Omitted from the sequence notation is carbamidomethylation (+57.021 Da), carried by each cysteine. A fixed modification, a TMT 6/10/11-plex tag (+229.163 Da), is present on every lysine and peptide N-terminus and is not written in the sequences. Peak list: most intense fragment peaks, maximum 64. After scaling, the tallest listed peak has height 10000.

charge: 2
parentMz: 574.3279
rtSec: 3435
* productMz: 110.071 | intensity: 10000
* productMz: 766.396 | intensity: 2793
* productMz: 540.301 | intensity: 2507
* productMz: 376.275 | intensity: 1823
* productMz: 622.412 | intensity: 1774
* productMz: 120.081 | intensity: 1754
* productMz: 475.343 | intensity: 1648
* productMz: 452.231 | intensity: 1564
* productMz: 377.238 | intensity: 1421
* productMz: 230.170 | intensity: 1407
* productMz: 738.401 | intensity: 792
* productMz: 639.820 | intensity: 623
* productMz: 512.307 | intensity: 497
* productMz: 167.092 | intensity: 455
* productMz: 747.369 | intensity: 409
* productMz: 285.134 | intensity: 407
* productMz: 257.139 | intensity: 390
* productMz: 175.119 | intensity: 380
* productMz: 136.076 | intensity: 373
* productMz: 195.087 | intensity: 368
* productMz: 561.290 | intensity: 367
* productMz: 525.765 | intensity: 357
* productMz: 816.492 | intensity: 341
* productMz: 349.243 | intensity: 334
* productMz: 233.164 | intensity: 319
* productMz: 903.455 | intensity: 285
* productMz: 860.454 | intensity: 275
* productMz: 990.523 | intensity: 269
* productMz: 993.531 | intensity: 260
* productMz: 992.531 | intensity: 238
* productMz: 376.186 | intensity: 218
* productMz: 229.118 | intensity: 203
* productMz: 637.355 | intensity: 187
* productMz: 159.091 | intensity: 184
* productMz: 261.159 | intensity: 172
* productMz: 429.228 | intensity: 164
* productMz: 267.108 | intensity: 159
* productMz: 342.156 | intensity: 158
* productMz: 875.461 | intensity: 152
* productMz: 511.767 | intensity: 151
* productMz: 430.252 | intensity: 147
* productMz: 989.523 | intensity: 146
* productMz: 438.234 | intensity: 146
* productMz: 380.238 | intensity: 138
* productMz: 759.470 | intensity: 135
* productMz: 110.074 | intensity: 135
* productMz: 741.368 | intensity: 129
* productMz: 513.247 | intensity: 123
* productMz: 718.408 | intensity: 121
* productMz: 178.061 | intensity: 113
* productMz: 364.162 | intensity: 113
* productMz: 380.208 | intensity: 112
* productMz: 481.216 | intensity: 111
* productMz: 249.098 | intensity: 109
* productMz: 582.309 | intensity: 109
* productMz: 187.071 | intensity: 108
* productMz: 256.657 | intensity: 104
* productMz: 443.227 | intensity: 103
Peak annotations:
159.091 Imm-W
175.119 y1
230.170 intact tag
430.252 b2
561.290 b3
718.408 y5
747.369 b4
860.454 b5
Leading candidate: AEMWLIR (confidence 90%)
Another precursor seems to contribute: FYPEHFLDAQGHFVK (4+), giving y1 376.275, y2 475.343, b2 540.301, y3 622.412, b3 637.355, y4 759.470, b4 766.396, y5 816.492, b5 903.455

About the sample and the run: The sample derives from Mus musculus. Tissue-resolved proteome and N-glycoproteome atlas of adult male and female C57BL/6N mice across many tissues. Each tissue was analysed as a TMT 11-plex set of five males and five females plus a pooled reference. Sample details: strain: C57BL/6N; sex: male and female mixed in TMT set. The protease used was trypsin. Instrument: Orbitrap Exploris 240; fragmentation: HCD.